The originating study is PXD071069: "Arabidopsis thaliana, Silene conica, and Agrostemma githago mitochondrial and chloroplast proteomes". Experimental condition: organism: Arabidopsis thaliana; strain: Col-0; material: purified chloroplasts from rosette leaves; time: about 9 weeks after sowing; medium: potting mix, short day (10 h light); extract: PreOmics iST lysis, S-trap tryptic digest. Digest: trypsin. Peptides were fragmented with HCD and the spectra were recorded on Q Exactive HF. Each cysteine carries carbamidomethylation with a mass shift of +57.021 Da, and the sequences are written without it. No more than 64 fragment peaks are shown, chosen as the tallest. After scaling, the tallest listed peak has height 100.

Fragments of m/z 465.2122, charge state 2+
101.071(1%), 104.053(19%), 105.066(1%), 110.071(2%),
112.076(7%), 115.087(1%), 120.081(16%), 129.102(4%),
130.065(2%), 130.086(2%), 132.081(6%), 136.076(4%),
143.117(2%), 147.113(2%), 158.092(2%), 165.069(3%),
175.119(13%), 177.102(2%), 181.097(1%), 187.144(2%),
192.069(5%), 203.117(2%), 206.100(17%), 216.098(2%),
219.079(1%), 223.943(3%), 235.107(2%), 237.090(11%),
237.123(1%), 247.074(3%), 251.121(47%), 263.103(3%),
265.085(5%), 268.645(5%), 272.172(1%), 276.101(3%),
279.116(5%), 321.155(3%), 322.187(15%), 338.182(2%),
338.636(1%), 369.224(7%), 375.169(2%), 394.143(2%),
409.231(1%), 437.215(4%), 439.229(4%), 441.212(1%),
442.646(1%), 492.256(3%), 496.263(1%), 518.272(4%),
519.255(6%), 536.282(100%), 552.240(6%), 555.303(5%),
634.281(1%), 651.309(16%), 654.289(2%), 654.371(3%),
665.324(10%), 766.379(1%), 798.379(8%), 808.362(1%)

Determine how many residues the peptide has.
7 residues in total.

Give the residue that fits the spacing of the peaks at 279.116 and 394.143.
Measured gap 115.027 versus residue mass 115.027: a match to aspartate (D).

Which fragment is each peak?
175.119 -> y1 | 338.182 -> y2 | 439.229 -> y3 | 536.282 -> y4 | 268.645 -> y4++ | 651.309 -> y5 | 798.379 -> y6 | 279.116 -> b2 | 394.143 -> b3 | 158.092 -> y1-NH3 | 321.155 -> y2-NH3 | 518.272 -> y4-H2O | 519.255 -> y4-NH3 | 634.281 -> y5-NH3 | 251.121 -> a2 | 235.107 -> int FD-CO | 263.103 -> int FD | 104.053 -> imm(M) | 120.081 -> imm(F) | 136.076 -> imm(Y)

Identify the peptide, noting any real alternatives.
MFDPTYR - very strong, 99%

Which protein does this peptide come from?
Probable plastid-lipid-associated protein 4, chloroplastic (PAP4, Q9LU85, Arabidopsis thaliana), residues 233 to 239; number of other genes with the same peptide: 5.